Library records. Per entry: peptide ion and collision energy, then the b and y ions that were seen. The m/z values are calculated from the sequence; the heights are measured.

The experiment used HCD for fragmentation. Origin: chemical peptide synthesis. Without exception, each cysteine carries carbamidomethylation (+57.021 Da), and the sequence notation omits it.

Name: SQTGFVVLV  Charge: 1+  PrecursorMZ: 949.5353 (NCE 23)
216.098 18 b2
231.170 28 y2
317.146 32 b3
330.239 21 y3
374.167 28 b4
429.307 48 y4
521.235 226 b5
576.376 16 y5
620.304 672 b6
633.397 24 y6
719.372 999 b7
734.445 89 y7
832.456 805 b8

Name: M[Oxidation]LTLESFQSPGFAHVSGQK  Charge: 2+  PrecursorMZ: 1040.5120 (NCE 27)
147.113 16 y1
261.127 338 b2
332.193 87 y3
362.174 210 b3
419.225 287 y4
475.258 77 b4
518.293 95 y5
604.301 193 b5
655.352 208 y6
691.333 98 b6
726.389 137 y7
738.865 57 y14++
803.386 61 y15++
838.401 61 b7
859.928 98 y16++
873.458 48 y8
910.452 234 y17++
930.479 80 y9
966.460 113 b8
967.459 69 b18++
1027.532 999 y10
1053.492 125 b9
1114.564 646 y11
1242.623 250 y12
1354.635 21 b12
1389.691 254 y13
1476.723 464 y14
1562.731 28 b14
1605.766 254 y15
1661.799 72 b15
1718.850 95 y16
1819.897 37 y17

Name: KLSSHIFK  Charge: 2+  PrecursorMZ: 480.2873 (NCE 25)
147.113 9 y1
242.186 95 b2
359.698 5 y6++
416.240 3 y7++
718.388 256 y6
813.462 3 b7
831.472 999 y7

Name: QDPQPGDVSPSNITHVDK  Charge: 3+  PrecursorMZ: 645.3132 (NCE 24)
147.113 53 y1
244.093 272 b2
262.140 52 y2
341.146 85 b3
361.208 22 y3
469.204 60 b4
498.267 29 y4
505.767 295 y9++
549.283 145 y10++
598.817 40 y11++
599.315 93 y5
656.331 16 y12++
684.841 49 y13++
733.368 999 y14++
738.305 63 b7
826.442 30 y7
837.374 45 b8
845.923 580 y16++
903.437 21 y17++
913.474 51 y8
924.406 28 b9
1010.527 170 y9
1097.559 61 y10
1196.627 27 y11
1465.728 47 y14

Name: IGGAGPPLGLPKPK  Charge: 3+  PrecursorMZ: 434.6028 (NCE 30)
147.113 97 y1
171.113 33 b2
228.134 24 b3
235.160 134 y4++
244.166 604 y2
356.193 19 b5
372.261 53 y3
453.246 999 b6
469.313 818 y4
550.298 35 b7
582.397 75 y5
639.419 622 y6
663.382 27 b8
720.404 216 b9
752.503 135 y7
833.488 17 b10
849.556 51 y8

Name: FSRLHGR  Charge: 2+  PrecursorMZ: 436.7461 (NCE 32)
175.119 999 y1
232.140 216 y2
235.108 112 b2
319.696 112 y5++
363.212 190 y6++
369.199 430 y3
391.209 230 b3
482.283 483 y4
641.352 310 b5
698.373 259 b6

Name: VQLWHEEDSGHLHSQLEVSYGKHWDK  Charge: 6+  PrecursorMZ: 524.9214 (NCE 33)
147.113 595 y1
228.134 774 b2
262.140 321 y2
293.143 155 y4++
341.218 147 b3
385.701 229 y6++
448.219 465 y3
467.233 421 y7++
510.749 999 y8++
560.283 578 y9++
571.950 70 y14+++
585.278 613 y4
595.276 173 b15+++
624.804 275 y10++
655.331 121 y16+++
674.338 94 y17+++
681.346 174 y11++
770.394 595 y6
784.866 97 b13++
828.382 119 b14++
892.411 179 b15++
933.458 214 y7
1020.490 244 y8
1119.558 74 y9

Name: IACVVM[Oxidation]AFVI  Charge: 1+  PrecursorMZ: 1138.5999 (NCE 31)
185.128 75 b2
345.159 999 b3
444.228 667 b4
543.296 542 b5
690.331 468 b6
761.368 746 b7
908.437 472 b8
1007.505 135 b9

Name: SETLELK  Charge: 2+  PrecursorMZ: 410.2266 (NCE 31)
147.113 401 y1
217.082 650 b2
251.665 14 y4++
260.197 724 y2
318.130 73 b3
389.239 287 y3
502.324 276 y4
603.371 999 y5
732.414 86 y6

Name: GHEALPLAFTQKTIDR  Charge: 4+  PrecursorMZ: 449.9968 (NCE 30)
175.119 211 y1
195.088 134 b2
198.087 3 b4++
202.119 5 y3++
252.642 5 y4++
254.629 15 b5++
290.146 50 y2
303.156 370 b6++
316.690 24 y5++
324.130 237 b3
336.854 18 y8+++
359.698 19 b7++
380.719 38 y6++
395.167 636 b4
403.230 78 y3
430.579 361 y11+++
431.243 398 y7++
468.273 9 y12+++
504.278 315 y4
504.777 439 y8++
508.251 949 b5
540.296 999 y9++
596.838 352 y10++
605.304 88 b6
632.373 201 y5
645.364 232 y11++
718.388 57 b7
760.431 93 y6
789.425 22 b8
861.479 117 y7
1008.547 35 y8
1079.584 37 y9
1192.668 6 y10

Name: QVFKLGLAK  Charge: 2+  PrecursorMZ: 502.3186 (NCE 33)
147.113 636 y1
218.150 398 y2
228.134 194 b2
315.221 44 y6++
331.234 81 y3
375.203 32 b3
388.255 464 y4
388.755 176 y7++
429.266 77 b8++
438.289 47 y8++
501.340 657 y5
616.382 20 b5
629.434 383 y6
673.403 24 b6
776.503 999 y7
786.487 21 b7
857.524 53 b8
875.571 105 y8

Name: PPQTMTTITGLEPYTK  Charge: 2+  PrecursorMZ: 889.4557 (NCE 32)
147.113 117 y1
195.113 38 b2
248.160 394 y2
323.171 122 b3
411.224 80 y3
424.219 92 b4
508.277 999 y4
555.260 133 b5
637.319 87 y5
656.307 95 b6
757.355 126 b7
807.425 139 y7
840.929 146 y15++
870.439 118 b8
908.472 160 y8
971.487 106 b9
1021.556 88 y9
1028.508 153 b10
1122.604 74 y10
1141.592 141 b11
1223.652 147 y11
1270.635 367 b12
1354.692 91 y12
1455.740 159 y13
1583.799 35 y14

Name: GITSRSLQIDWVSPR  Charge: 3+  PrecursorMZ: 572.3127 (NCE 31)
171.113 173 b2
175.119 91 y1
272.172 92 y2
301.666 4 b6++
322.679 50 y5++
358.208 21 b7++
359.204 386 y3
380.193 5 y6++
422.238 64 b8++
458.272 490 y4
478.780 18 b9++
515.294 38 b5
536.293 20 b10++
557.306 4 y9++
602.326 38 b6
629.333 50 b11++
644.352 590 y5
678.867 34 b12++
678.873 34 y11++
715.410 132 b7
722.383 173 b13++
722.389 173 y12++
759.378 499 y6
772.913 999 y13++
829.455 28 y14++
843.468 351 b8
872.462 176 y7
956.552 49 b9
1000.521 33 y8
1071.579 178 b10
1113.605 5 y9
1200.637 6 y10
1257.659 24 b11